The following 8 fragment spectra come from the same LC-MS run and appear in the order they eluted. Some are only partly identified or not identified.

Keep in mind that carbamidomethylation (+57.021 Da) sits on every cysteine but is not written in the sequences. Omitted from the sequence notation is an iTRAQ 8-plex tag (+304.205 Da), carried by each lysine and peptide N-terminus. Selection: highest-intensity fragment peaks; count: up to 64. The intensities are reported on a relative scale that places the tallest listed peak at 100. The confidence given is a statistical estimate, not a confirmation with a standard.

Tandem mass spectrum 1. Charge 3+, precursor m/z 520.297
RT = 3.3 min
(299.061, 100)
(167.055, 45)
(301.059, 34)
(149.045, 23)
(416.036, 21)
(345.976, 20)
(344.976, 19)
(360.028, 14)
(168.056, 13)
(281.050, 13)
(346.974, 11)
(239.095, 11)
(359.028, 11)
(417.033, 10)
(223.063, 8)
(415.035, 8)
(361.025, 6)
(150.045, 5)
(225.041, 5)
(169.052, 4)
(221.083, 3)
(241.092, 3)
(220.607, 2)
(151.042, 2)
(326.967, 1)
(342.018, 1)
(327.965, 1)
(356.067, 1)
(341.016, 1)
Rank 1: not identified

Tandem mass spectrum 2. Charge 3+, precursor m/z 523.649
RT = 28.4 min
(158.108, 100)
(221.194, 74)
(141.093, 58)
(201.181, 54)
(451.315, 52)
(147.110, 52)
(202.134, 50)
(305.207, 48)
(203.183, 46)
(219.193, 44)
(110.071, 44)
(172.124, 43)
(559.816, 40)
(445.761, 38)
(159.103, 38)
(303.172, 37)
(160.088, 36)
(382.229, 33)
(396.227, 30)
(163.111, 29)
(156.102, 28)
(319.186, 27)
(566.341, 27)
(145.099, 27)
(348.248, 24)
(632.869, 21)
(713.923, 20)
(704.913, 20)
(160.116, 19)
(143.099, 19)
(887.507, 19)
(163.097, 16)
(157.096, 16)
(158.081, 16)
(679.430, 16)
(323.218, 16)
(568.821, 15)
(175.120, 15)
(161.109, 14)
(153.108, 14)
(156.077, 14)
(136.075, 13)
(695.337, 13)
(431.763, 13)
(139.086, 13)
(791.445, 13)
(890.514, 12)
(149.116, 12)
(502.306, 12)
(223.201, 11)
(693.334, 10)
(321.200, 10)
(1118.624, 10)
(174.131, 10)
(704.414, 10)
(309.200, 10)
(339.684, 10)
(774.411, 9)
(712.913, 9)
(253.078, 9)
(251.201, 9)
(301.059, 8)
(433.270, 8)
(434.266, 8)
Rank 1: TNSALVIDK (prob. 35%)
Peak assignments: y1 at 451.315, y2 at 566.341, y3 at 679.430, b5 at 791.445, b6 at 890.514, b8 at 1118.624

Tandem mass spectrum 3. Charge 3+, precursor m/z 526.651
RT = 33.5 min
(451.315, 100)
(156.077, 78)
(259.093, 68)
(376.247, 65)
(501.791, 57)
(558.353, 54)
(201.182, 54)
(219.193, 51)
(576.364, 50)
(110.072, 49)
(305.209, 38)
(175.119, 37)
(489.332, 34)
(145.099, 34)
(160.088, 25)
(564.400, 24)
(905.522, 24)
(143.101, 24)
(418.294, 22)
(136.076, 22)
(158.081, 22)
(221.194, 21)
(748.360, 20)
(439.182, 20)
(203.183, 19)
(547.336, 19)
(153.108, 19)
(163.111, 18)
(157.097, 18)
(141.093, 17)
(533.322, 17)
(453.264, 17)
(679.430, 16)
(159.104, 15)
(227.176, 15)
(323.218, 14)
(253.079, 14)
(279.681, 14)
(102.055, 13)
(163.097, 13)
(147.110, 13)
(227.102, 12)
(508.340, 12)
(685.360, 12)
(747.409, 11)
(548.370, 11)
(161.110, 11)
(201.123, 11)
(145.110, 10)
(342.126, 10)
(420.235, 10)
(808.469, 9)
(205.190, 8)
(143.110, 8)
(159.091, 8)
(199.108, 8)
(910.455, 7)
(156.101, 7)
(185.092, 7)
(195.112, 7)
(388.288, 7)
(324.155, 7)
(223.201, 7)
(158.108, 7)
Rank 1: AISPPEDLK (prob. 99%)
Share of listed intensity explained: 35%; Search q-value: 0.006
Peak assignments: imm. E at 102.055, int. PPE at 324.155, int. PED at 342.126, b1 at 376.247, int. PPED at 439.182, y1 at 451.315, y5 2+ at 453.264, b2 at 489.332, y6 2+ at 501.791, a3 at 548.370, b3-H2O at 558.353, y2 at 564.400, b3 at 576.364, y3 at 679.430, y4 at 808.469, y5 at 905.522

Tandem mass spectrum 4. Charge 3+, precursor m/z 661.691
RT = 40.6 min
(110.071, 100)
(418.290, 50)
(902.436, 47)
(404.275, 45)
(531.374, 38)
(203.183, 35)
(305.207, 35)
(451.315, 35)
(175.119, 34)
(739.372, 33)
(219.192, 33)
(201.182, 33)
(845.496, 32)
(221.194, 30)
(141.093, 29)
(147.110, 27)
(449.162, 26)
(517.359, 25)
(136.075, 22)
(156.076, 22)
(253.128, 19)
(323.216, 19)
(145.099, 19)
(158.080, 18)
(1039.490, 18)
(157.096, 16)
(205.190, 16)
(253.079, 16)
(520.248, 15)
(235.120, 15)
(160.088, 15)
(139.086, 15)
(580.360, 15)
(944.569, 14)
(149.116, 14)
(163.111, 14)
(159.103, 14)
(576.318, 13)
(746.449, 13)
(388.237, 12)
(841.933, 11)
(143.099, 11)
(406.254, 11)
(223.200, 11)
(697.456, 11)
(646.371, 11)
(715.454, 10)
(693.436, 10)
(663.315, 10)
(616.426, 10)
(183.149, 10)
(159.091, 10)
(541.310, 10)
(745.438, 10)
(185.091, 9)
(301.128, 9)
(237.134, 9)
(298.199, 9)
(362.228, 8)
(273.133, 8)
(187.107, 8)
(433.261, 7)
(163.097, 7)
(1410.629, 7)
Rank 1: VIVNDVHYYTQTAR (prob. 98%)
Share of listed intensity explained: 33%; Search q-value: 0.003
Peak assignments: imm. H at 110.071, imm. Y at 136.075, y1 at 175.119, b1 at 404.275, b2 at 517.359, y8 2+ at 520.248, b7 2+ at 541.310, y5 at 576.318, b3 at 616.426, y6 at 739.372, b5 at 845.496, y7 at 902.436, b6 at 944.569, y8 at 1039.490

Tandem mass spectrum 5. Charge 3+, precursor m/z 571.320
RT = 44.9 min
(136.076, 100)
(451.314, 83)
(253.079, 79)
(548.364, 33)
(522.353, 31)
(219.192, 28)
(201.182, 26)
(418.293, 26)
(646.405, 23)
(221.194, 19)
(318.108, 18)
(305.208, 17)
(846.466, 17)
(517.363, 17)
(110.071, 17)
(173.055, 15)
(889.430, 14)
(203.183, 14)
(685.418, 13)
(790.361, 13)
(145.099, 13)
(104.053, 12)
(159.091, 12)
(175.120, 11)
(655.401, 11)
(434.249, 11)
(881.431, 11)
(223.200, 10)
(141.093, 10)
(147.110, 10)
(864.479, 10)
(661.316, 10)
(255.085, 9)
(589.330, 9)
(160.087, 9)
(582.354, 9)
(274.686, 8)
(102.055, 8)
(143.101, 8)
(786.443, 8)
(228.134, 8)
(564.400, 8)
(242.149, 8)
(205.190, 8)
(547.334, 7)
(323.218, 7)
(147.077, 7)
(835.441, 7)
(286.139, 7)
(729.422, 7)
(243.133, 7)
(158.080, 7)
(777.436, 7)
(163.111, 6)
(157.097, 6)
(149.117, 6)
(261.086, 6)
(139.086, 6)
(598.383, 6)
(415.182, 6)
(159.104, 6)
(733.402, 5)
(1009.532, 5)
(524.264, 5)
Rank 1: LVEMSYYAK (prob. 98%)
Share of listed intensity explained: 37%; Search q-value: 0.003
Peak assignments: imm. E at 102.055, imm. M at 104.053, imm. Y at 136.076, b1 at 418.293, y1 at 451.314, b2 at 517.363, y2 at 522.353, b3 at 646.405, y3 at 685.418, b4 at 777.436, b5-H2O at 846.466, b5 at 864.479, b6-H2O at 1009.532

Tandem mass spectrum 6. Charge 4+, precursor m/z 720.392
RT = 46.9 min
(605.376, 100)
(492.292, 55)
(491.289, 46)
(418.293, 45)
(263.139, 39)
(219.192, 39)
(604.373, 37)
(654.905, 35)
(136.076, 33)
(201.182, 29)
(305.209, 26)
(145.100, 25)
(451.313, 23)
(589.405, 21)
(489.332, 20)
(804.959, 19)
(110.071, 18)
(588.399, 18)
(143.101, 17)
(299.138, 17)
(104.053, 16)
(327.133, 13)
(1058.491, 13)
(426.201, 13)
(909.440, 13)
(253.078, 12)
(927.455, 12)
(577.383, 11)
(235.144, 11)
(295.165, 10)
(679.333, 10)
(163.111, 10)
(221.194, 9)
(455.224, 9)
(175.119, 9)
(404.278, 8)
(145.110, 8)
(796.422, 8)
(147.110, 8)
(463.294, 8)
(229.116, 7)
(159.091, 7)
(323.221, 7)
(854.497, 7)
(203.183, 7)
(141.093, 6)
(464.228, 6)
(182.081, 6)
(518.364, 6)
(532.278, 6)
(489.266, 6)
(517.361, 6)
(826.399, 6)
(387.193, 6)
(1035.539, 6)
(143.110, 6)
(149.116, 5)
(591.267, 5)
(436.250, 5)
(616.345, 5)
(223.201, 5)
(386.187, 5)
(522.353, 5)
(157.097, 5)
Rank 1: MGADFTMLVGGADPQKEAK (prob. 99%)
Share of listed intensity explained: 19%; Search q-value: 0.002
Peak assignments: imm. M at 104.053, whole tag at 305.209, b1 at 436.250, y1 at 451.313, y2 at 522.353, y6 2+ at 654.905, b4 at 679.333, y10 2+ at 804.959, b5 at 826.399, y11 2+ at 854.497, b6-H2O at 909.440, b6 at 927.455, b7 at 1058.491

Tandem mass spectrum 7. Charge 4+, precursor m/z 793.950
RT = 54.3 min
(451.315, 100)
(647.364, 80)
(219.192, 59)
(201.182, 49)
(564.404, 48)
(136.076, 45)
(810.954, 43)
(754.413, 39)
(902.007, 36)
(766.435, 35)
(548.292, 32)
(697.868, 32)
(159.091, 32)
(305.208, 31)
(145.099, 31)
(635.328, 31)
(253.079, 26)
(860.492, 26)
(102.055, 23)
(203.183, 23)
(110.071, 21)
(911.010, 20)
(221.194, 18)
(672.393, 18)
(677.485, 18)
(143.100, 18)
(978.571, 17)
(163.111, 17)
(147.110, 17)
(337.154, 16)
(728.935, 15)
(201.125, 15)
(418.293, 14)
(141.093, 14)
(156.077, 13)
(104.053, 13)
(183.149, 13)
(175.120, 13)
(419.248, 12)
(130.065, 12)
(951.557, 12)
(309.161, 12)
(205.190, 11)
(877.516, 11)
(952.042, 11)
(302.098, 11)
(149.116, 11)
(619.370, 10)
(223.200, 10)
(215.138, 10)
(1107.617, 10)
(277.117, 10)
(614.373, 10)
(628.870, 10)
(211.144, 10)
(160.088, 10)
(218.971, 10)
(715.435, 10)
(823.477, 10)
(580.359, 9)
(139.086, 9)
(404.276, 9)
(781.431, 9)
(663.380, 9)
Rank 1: GTGDPDKDLLVTVFENGELLK (prob. 90%)
Share of listed intensity explained: 31%; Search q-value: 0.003
Peak assignments: imm. E at 102.055, y1 at 451.315, y2 at 564.404, b4 at 635.328, y3 at 677.485, b8 2+ at 697.868, b9 2+ at 754.413, b10 2+ at 810.954, b11 2+ at 860.492, b12-H2O 2+ at 902.007, b12 2+ at 911.010, b13-NH3 2+ at 952.042

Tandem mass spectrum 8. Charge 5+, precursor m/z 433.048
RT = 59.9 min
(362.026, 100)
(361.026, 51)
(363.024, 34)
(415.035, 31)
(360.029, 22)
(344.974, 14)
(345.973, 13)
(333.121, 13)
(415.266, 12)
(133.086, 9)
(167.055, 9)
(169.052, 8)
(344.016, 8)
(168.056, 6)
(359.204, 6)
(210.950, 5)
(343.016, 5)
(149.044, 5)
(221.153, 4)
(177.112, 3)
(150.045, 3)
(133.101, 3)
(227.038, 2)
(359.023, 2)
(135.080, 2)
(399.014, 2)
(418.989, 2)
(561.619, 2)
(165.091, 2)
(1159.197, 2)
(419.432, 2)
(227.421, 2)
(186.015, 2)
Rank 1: unknown

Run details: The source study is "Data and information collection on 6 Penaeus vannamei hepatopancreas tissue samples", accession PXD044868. Sample from Penaeus vannamei. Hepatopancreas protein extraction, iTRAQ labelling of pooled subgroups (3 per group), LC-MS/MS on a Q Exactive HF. Peptides were generated by digestion with trypsin. Data were collected on Q Exactive HF.